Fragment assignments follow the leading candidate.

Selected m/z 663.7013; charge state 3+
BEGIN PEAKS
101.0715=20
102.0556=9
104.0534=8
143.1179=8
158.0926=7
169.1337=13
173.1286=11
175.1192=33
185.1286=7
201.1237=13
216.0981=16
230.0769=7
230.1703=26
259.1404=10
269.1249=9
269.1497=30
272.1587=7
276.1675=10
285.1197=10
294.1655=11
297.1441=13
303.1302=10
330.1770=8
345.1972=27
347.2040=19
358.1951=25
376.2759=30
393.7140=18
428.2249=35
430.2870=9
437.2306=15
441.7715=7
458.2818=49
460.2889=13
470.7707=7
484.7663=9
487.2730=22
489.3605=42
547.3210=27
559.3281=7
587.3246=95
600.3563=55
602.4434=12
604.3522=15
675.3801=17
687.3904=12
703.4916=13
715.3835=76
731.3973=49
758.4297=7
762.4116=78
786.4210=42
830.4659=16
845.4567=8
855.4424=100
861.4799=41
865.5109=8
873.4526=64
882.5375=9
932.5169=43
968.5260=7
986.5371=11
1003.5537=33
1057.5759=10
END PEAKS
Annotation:
- y(1), 175.1192
- y(2), 276.1675
- y(3), 347.2040
- y(4), 460.2889
- y(5), 547.3210
- y(6), 675.3801
- y(7), 762.4116
- y(8), 861.4799
- y(9), 932.5169
- y(10), 1003.5537
- b(1), 345.1972
- b(2), 458.2818
- b(3), 587.3246
- b(4), 715.3835
- b(5), 786.4210
- b(6), 873.4526
- b(7), 986.5371
- b(8), 1057.5759
- y(1)-NH3, 158.0926
- y(2)-NH3, 259.1404
- y(3)-NH3, 330.1770
- b(6)-H2O, 855.4424
- b(7)-H2O, 968.5260
- a(2), 430.2870
- a(3), 559.3281
- a(4), 687.3904
- a(5), 758.4297
- a(6), 845.4567
- internal SL-CO, 173.1286
- internal LA, 185.1286
- internal SL, 201.1237
- internal SQ, 216.0981
- internal ASL, 272.1587
- internal SQS-H2O, 285.1197
- internal SQS, 303.1302
- immonium Q, 101.0715
- immonium E, 102.0556
- tag ion, 230.1703
Putative IDs:
#1 (+229.16)-DIEQASLAAVSQSLATR (99%)
PTMs: a TMT 6/10/11-plex tag on the N-terminus | Molecular formula: C81[13C]4H146N23[15N]O30 | Precursor mass error: +4.0 ppm | Explained intensity: 67% | Backbone bonds with an ion: 16 of 16 | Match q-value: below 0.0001 | Taxon: Mus musculus | Neutral mass: 1988.082 Da

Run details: The sample analysed here came from Mus musculus. Conditions of this sample: material: skeletal muscle. For digestion, trypsin was used. The instrument in this experiment was Q Exactive HF.